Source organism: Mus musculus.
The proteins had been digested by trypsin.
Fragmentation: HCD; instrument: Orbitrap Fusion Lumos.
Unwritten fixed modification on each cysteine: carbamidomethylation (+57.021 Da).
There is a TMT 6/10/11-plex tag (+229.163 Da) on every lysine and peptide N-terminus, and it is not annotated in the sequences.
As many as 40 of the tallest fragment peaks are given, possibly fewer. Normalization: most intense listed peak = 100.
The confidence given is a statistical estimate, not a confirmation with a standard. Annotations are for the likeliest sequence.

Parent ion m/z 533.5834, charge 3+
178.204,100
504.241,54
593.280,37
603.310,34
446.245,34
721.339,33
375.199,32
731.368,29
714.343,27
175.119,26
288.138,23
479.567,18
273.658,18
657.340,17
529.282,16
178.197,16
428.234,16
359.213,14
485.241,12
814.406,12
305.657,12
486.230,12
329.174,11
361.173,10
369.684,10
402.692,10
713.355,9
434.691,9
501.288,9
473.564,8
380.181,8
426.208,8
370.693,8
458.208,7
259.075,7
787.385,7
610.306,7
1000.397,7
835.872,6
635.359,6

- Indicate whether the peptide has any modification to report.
  Yes, this peptide carries oxidation on M3 and oxidation on M5.

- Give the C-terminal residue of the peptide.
  It is arginine (R).

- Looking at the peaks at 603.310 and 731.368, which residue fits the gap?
  The observed gap, 128.058, agrees with the residue mass of glutamine (Q), 128.059.

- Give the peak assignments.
  175.12 [y1 +R], 375.20 [y3 +AE], 504.24 [y4 +E], 603.31 [y5 +V], 731.37 [y6 +Q], 359.21 [b1 +E], 446.25 [b2 +S], 593.28 [b3 +M(ox)], 721.34 [b4 +Q], 486.23 [y4-18], 713.36 [y6-18], 714.34 [y6-17], 814.41 [y7-64], 428.23 [b2-18], 529.28 [b3-64], 657.34 [b4-64]

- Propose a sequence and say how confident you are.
  ESM(ox)QM(ox)QVEAER (99%)

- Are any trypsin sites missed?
  None present.